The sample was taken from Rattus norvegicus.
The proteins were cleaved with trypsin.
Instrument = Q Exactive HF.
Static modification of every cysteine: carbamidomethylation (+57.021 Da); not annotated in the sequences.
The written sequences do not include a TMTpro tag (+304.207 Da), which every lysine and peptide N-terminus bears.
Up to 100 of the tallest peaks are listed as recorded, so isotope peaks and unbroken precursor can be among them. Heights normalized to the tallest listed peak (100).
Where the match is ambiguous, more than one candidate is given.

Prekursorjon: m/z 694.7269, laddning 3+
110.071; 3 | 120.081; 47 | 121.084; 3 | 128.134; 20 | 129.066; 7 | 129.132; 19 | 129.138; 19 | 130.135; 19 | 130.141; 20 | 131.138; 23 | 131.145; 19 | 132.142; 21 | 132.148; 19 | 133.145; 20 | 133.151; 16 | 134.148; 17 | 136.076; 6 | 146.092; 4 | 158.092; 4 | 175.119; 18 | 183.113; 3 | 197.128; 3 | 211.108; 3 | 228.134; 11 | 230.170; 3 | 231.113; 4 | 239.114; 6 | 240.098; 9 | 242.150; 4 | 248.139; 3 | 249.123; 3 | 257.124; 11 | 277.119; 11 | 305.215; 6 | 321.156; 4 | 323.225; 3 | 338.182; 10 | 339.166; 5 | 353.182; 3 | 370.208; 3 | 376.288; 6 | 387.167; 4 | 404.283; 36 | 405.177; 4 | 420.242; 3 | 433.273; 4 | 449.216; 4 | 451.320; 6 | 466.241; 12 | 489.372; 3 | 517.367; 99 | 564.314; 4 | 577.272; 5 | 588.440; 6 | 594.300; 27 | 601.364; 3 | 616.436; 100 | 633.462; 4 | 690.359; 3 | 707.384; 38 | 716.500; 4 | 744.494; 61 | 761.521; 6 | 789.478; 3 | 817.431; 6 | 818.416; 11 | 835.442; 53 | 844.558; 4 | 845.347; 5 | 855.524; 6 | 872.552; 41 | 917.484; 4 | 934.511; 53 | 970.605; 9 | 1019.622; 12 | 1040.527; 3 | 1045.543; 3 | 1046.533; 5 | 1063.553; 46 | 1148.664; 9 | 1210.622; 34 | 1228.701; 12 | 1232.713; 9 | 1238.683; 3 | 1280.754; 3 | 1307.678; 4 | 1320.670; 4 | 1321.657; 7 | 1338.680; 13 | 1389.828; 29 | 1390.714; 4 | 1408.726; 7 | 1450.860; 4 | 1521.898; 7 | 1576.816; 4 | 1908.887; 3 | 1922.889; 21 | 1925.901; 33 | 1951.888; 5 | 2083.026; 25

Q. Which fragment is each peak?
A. 616.44 -> b3, 517.37 -> b2, 744.49 -> b4, 934.51 -> y7, 835.44 -> y6, 120.08 -> immonium F, 1063.55 -> y8, 872.55 -> b5, 707.38 -> y5, 404.28 -> b1, 1210.62 -> y9, 594.30 -> y4, 131.14 -> reporter, 132.14 -> reporter, 128.13 -> reporter, 133.15 -> reporter, 130.14 -> reporter, 129.13 -> reporter, 131.15 -> reporter, 132.15 -> reporter, 130.14 -> reporter, 129.14 -> reporter, 175.12 -> y1, 134.15 -> reporter, 133.15 -> reporter, 1338.68 -> y10, 466.24 -> y3, 1019.62 -> b6, 277.12 -> int(FE), 228.13 -> int(VQ), 818.42 -> y6-NH3, 257.12 -> int(QQ), 338.18 -> y2, 1148.66 -> b7, 1321.66 -> y10-NH3, 855.52 -> b5-NH3, 136.08 -> immonium Y, 376.29 -> a1, 588.44 -> a3, 305.22 -> intact tag, 1046.53 -> y8-NH3, 577.27 -> y4-NH3, 387.17 -> int(QFE-H2O), 158.09 -> y1-NH3, 449.22 -> y3-NH3, 242.15 -> int(QL), 1320.67 -> y10-H2O, 321.16 -> y2-NH3, 917.48 -> y7-NH3, 405.18 -> int(QFE), 716.50 -> a4, 844.56 -> a5, 370.21 -> int(QLQ), 249.12 -> int(FE-CO), 1045.54 -> y8-H2O, 121.08 -> immonium F 13C, 690.36 -> y5-NH3, 489.37 -> a2

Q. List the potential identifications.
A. VLVQQFEVQLQQYR (confident, 99%)